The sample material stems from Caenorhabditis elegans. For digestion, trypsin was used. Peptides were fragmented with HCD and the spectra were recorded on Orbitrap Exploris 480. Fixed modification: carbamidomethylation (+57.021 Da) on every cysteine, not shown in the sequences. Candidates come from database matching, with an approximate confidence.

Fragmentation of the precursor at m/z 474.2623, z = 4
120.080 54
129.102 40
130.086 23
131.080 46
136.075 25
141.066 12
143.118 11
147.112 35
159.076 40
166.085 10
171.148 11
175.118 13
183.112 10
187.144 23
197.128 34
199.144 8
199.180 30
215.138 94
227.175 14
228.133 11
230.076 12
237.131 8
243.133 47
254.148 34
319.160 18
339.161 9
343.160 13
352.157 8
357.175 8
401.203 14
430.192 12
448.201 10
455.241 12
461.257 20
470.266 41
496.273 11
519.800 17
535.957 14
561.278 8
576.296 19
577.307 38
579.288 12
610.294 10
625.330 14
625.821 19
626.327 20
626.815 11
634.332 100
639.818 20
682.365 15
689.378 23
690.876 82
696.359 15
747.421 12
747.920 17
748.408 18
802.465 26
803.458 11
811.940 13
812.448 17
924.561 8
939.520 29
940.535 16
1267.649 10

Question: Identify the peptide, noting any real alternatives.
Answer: GTIEILNDVHLIKEGDK (confidence 0.99)

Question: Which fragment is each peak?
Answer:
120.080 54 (?)
129.102 40 (y1-H2O)
130.086 23 (y1-NH3)
131.080 46 (a2)
136.075 25 (?)
141.066 12 (b2-H2O)
143.118 11 (?)
147.112 35 (y1)
159.076 40 (b2)
166.085 10 (?)
171.148 11 (?)
175.118 13 (?)
183.112 10 (?)
187.144 23 (int TI-CO)
197.128 34 (int TI-H2O)
199.144 8 (?)
199.180 30 (int IL-CO)
215.138 94 (int TI)
227.175 14 (int IL)
228.133 11 (int LN)
230.076 12 (int ND)
237.131 8 (?)
243.133 47 (int IE)
254.148 34 (b3-H2O)
319.160 18 (y3)
339.161 9 (?)
343.160 13 (int LND)
352.157 8 (?)
357.175 8 (?)
401.203 14 (b4)
430.192 12 (y4-H2O)
448.201 10 (y4)
455.241 12 (?)
461.257 20 (y8-H2O²⁺)
470.266 41 (y8²⁺)
496.273 11 (b5-H2O)
519.800 17 (y9²⁺)
535.957 14 (?)
561.278 8 (?)
576.296 19 (y5)
577.307 38 (y10²⁺)
579.288 12 (?)
610.294 10 (?)
625.330 14 (y11-H2O²⁺)
625.821 19 (y11-NH3²⁺)
626.327 20 (y11-NH3²⁺ isotope)
626.815 11 (?)
634.332 100 (y11²⁺)
639.818 20 (?)
682.365 15 (y12-NH3²⁺)
689.378 23 (y6)
690.876 82 (y12²⁺)
696.359 15 (?)
747.421 12 (y13²⁺)
747.920 17 (y13²⁺ isotope)
748.408 18 (?)
802.465 26 (y7)
803.458 11 (?)
811.940 13 (y14²⁺)
812.448 17 (y14²⁺ isotope)
924.561 8 (?)
939.520 29 (y8)
940.535 16 (?)
1267.649 10 (y11)

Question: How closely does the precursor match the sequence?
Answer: Error -0.3 ppm vs. calculated m/z 474.2625.